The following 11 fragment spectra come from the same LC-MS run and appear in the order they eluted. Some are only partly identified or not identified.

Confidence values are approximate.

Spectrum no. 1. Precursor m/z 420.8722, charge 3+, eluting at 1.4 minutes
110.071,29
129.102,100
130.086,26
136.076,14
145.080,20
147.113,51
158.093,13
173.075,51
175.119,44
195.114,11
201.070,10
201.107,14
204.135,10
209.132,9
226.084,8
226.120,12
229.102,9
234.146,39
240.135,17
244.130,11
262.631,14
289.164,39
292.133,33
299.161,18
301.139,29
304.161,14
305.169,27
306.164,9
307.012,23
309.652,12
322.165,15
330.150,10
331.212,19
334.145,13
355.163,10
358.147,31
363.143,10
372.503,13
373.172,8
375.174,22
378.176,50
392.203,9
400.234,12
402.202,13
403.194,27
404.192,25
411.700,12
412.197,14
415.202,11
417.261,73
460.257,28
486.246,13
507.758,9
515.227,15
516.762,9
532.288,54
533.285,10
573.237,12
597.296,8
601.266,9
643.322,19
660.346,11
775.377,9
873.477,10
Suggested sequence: M(ox)VE(-h2o)KDQDGGRK
Match confidence: 70%
Measured neutral mass: 1259.595 Da
Assignments: 129.102 (y1-H2O), 130.086 (y1-NH3), 147.113 (y1), 209.132 (y4²⁺), 229.102 (b2-H2O), 292.133 (b5-H2O²⁺), 301.139 (b5²⁺), 322.165 (y6-NH3²⁺), 330.150 (a3), 355.163 (internal-E(-h2o)KD), 358.147 (b3), 400.234 (y4-NH3), 415.202 (precursor-NH3³⁺), 417.261 (y4), 486.246 (b4), 507.758 (y9²⁺), 532.288 (y5), 601.266 (b5), 643.322 (y6-NH3), 660.346 (y6), 775.377 (y7)

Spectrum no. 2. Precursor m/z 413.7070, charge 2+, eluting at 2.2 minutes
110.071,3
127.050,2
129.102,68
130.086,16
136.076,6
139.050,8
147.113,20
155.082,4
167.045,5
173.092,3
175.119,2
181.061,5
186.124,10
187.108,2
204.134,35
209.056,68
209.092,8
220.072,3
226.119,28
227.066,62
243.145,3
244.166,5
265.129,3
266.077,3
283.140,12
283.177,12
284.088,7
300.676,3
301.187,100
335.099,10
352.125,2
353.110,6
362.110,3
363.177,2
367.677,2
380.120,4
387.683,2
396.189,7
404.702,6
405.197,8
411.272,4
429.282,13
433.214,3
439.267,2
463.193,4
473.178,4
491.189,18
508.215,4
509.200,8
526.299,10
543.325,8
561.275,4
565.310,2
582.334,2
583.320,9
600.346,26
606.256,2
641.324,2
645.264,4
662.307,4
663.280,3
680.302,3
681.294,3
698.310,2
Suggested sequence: (pyro)-EDGNKPGK
Match confidence: 70%
Measured neutral mass: 825.399 Da
Assignments: 129.102 (y1-H2O), 130.086 (y1-NH3), 147.113 (y1), 155.082 (internal-PG), 186.124 (y2-H2O), 187.108 (y2-NH3), 204.134 (y2), 209.056 (b2-H2O), 227.066 (b2), 243.145 (internal-NK), 266.077 (b3-H2O), 283.177 (y3-H2O), 284.088 (b3), 300.676 (y6²⁺), 301.187 (y3), 380.120 (b4-H2O), 404.702 (precursor-H2O²⁺), 405.197 (precursor-NH3²⁺), 411.272 (y4-H2O), 429.282 (y4), 508.215 (b5-H2O), 509.200 (b5-NH3), 526.299 (y5-NH3), 543.325 (y5), 583.320 (y6-NH3), 600.346 (y6), 606.256 (b6-NH3), 680.302 (b7)

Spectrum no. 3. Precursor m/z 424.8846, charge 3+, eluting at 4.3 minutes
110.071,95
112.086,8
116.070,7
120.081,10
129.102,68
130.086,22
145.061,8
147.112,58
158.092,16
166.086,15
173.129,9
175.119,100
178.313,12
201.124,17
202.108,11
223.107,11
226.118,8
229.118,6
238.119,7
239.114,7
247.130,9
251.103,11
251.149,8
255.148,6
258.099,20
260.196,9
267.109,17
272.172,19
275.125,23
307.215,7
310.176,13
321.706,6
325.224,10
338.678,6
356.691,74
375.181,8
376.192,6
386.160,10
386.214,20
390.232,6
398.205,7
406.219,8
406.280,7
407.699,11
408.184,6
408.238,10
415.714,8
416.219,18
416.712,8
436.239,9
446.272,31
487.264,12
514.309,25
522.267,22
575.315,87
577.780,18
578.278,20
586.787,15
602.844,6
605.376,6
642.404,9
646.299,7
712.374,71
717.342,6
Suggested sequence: VEGDNDKKNPR with an M+1 precursor
Match confidence: 99%
Bond coverage: 8 of 10
Organism: Homo sapiens
Measured neutral mass: 1271.632 Da (M+1 peak)
Assignments: 112.086 (imm R-NH3), 158.092 (y1-NH3), 175.119 (y1), 201.124 (a2), 229.118 (b2), 255.148 (y2-NH3), 272.172 (y2), 321.706 (y5²⁺), 386.214 (y3), 436.239 (y7²⁺), 514.309 (y4), 522.267 (y9²⁺), 577.780 (y10-H2O²⁺), 578.278 (y10-NH3²⁺), 586.787 (y10²⁺), 642.404 (y5)

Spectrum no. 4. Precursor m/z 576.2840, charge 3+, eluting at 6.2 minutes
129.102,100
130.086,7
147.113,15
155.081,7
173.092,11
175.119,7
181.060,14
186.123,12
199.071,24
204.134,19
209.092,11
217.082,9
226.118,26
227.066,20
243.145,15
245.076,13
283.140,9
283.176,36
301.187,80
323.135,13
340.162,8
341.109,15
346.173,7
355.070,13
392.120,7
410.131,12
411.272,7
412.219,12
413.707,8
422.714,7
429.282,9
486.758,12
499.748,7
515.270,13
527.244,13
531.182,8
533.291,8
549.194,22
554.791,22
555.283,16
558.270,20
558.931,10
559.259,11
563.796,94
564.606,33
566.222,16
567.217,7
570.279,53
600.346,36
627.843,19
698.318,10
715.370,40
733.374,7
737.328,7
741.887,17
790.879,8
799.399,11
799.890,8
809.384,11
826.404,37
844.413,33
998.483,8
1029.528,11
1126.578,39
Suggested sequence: EDNNKPGKEDGNKPGK
Match confidence: 99%
Bond coverage: 13 of 15
Organism: Staphylococcus aureus
Measured neutral mass: 1725.830 Da
Assignments: 129.102 (y1-H2O), 130.086 (y1-NH3), 147.113 (y1), 155.081 (internal-PG), 186.123 (y2-H2O), 204.134 (y2), 217.082 (a2), 227.066 (b2-H2O), 243.145 (internal-NK), 245.076 (b2), 283.176 (y3-H2O), 301.187 (y3), 341.109 (b3-H2O), 411.272 (y4-H2O), 412.219 (internal-PGKE), 413.707 (y8-H2O²⁺), 422.714 (y8²⁺), 429.282 (y4), 486.758 (y9²⁺), 515.270 (y10²⁺), 527.244 (internal-PGKED), 554.791 (y11-H2O²⁺), 555.283 (y11-NH3²⁺), 563.796 (y11²⁺), 570.279 (precursor-H2O³⁺), 600.346 (y6), 627.843 (y12²⁺), 715.370 (y7), 733.374 (y14-NH3²⁺), 737.328 (b7-H2O), 741.887 (y14²⁺), 799.399 (y15²⁺), 826.404 (y8-H2O), 844.413 (y8), 1029.528 (y10), 1126.578 (y11)

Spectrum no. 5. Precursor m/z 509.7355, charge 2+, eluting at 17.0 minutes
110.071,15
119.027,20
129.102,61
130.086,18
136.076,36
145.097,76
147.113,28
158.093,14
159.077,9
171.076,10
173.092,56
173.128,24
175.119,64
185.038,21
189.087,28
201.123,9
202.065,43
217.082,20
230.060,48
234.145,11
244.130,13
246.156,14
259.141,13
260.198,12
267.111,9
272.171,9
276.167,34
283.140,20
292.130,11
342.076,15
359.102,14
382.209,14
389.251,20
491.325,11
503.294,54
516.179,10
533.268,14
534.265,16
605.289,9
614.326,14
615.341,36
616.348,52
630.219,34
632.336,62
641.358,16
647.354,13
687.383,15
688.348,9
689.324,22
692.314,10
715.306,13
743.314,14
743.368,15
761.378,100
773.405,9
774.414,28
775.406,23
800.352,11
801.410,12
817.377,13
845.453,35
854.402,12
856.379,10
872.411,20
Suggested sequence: M(ox)QE(-h2o)ENITR
Match confidence: 25%
Measured neutral mass: 1017.456 Da
Assignments: 158.093 (y1-NH3), 175.119 (y1), 259.141 (y2-NH3), 276.167 (y2), 389.251 (y3), 503.294 (y4), 516.179 (b4), 614.326 (y5-H2O), 630.219 (b5), 632.336 (y5), 743.368 (y6), 854.402 (y7-NH3)

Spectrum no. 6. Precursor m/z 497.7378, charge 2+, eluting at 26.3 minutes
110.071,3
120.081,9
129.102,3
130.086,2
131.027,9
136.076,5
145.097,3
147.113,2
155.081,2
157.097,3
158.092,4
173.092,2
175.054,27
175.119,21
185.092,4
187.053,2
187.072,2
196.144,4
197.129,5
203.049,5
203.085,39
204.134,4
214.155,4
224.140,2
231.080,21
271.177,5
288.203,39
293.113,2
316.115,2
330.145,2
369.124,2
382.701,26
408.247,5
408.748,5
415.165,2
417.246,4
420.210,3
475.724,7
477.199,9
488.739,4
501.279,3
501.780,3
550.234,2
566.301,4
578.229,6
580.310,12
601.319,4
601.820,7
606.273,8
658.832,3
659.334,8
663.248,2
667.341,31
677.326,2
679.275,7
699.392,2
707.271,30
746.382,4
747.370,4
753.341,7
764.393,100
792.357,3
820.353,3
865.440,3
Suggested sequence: M(ox)T(-h2o)PSYEIR
Match confidence: 90%
Bond coverage: 6 of 7
Organism: Homo sapiens
Measured neutral mass: 993.461 Da
Assignments: 136.076 (imm Y), 157.097 (internal-PS-CO), 158.092 (y1-NH3), 175.119 (y1), 185.092 (internal-PS), 203.085 (a2), 231.080 (b2), 271.177 (y2-NH3), 288.203 (y2), 293.113 (internal-YE), 382.701 (y6²⁺), 415.165 (b4), 417.246 (y3), 477.199 (internal-PSYE), 550.234 (a5), 578.229 (b5), 580.310 (y4), 667.341 (y5), 679.275 (a6), 707.271 (b6), 746.382 (y6-H2O), 747.370 (y6-NH3), 764.393 (y6), 792.357 (a7), 820.353 (b7)

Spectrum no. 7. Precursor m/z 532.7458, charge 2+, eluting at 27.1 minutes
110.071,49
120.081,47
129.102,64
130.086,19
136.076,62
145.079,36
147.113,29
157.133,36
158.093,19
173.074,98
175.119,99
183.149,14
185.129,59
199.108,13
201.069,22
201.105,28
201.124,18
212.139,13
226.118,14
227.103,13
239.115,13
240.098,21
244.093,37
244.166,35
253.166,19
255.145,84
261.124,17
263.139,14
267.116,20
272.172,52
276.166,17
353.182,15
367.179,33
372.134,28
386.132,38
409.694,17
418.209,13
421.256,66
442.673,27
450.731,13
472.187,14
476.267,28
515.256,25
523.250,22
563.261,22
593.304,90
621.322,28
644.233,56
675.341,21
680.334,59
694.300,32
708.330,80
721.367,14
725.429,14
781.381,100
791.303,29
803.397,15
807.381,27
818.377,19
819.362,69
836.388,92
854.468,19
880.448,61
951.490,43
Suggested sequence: unassigned
Measured neutral mass: 1063.477 Da

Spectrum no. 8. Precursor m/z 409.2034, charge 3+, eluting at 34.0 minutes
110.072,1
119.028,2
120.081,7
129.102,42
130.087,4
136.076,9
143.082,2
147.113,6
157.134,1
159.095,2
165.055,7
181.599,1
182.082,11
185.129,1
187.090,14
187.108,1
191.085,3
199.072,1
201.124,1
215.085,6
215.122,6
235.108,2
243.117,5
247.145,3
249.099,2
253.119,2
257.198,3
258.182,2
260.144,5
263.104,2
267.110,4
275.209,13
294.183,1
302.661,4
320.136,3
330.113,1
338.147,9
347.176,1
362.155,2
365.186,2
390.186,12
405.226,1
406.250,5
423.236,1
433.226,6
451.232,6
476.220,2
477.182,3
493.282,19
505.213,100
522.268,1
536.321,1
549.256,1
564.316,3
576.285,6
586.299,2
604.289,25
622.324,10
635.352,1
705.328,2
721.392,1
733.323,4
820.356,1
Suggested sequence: M(ox)IFD(-h2o)VESMKK
Match confidence: 30%
Measured neutral mass: 1224.588 Da
Assignments: 120.081 (imm F), 129.102 (y1-H2O), 130.087 (y1-NH3), 147.113 (y1), 243.117 (b2-H2O), 247.145 (y4²⁺), 257.198 (y2-H2O), 258.182 (y2-NH3), 260.144 (internal-MK), 275.209 (y2), 302.661 (y5-H2O²⁺), 347.176 (internal-SMK), 390.186 (b3-H2O), 406.250 (y3), 476.220 (internal-ESMK), 493.282 (y4), 505.213 (b4), 622.324 (y5), 705.328 (a6), 721.392 (y6), 733.323 (b6), 820.356 (b7)

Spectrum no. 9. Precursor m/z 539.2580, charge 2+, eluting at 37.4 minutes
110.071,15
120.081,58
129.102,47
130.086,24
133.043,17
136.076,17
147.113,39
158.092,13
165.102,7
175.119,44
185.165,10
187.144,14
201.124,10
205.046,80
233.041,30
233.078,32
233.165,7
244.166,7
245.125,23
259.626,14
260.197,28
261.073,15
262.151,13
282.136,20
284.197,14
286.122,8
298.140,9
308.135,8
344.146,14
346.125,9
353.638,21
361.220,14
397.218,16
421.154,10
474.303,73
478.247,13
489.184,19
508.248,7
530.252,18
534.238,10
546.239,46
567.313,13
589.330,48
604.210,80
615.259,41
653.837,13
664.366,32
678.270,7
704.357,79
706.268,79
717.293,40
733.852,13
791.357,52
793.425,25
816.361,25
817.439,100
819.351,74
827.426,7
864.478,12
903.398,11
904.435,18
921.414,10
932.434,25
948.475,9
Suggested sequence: no reliable match
Measured neutral mass: 1076.501 Da

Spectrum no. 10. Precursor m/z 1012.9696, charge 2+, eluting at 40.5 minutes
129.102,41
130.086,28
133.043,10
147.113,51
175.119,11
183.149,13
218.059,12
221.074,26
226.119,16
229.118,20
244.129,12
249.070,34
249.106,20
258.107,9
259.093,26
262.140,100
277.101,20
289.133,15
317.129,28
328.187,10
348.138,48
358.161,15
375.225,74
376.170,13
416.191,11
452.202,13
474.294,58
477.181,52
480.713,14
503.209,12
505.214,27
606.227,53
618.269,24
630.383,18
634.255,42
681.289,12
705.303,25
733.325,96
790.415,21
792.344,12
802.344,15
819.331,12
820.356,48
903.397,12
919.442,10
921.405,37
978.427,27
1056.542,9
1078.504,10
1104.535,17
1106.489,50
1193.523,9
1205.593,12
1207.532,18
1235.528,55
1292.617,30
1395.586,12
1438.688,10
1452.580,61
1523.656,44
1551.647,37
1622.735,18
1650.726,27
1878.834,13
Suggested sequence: unknown
Measured neutral mass: 2023.925 Da

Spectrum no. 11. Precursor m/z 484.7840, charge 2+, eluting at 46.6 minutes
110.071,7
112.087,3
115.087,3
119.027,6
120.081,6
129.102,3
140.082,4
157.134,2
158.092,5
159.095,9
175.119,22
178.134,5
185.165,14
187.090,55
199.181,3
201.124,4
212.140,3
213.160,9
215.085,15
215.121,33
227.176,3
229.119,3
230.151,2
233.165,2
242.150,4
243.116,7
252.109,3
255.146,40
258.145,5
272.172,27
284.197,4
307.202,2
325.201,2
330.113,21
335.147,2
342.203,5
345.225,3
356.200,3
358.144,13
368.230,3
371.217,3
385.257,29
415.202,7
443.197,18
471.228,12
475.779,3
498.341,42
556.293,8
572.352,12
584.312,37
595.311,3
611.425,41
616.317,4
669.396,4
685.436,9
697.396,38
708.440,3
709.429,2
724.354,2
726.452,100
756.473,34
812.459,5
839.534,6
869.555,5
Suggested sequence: no peptide assigned
Measured neutral mass: 967.553 Da

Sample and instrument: This one is from Homo sapiens. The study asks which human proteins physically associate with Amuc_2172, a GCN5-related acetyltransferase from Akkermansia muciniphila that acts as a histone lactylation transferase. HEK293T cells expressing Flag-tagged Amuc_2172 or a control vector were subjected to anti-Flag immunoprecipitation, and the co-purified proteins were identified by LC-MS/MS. Conditions of this sample: strain: HEK293T; material: cells; genotype: control vector; treatment: control (empty vector); extract: anti-Flag immunoprecipitation. The digest was prepared with trypsin. Setup: Orbitrap Fusion Lumos, HCD.